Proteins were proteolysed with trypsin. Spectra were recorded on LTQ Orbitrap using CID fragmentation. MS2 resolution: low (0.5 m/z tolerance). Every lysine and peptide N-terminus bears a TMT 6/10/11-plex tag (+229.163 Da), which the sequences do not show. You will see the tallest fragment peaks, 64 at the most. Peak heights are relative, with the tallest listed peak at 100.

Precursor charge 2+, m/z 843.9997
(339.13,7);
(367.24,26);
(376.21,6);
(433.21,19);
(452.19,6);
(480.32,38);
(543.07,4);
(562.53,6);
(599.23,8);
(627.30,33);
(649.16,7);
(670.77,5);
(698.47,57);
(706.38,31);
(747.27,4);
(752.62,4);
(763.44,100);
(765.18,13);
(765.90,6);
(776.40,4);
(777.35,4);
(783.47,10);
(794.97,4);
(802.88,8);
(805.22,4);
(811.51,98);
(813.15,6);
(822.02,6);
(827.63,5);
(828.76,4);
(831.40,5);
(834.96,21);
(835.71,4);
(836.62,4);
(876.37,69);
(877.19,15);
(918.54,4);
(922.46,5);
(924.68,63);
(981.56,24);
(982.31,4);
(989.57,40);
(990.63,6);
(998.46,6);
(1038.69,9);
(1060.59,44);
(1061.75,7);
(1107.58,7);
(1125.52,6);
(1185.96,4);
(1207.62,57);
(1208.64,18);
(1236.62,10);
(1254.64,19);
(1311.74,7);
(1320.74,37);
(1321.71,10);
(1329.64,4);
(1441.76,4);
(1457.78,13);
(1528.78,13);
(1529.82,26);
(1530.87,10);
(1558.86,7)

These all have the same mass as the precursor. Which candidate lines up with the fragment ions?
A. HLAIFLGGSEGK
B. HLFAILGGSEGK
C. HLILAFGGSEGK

B.

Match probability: 0.99
Peaks accounted for: {"339.13": "a1", "367.24": "b1", "376.21": "y1", "433.21": "y2", "452.19": "a2", "480.32": "b2", "599.23": "a3", "627.30": "b3", "698.47": "b4", "706.38": "y5", "763.44": "y6", "783.47": "a5", "811.51": "b5", "834.96": "precursor-H2O(2+)", "876.37": "y7", "877.19": "y7 isotope", "924.68": "b6", "981.56": "b7", "989.57": "y8", "990.63": "y8 isotope", "1038.69": "b8", "1060.59": "y9", "1061.75": "y9 isotope", "1107.58": "b9-H2O", "1125.52": "b9", "1207.62": "y10", "1208.64": "y10 isotope", "1236.62": "b10-H2O", "1254.64": "b10", "1311.74": "b11", "1320.74": "y11", "1321.71": "y11 isotope"}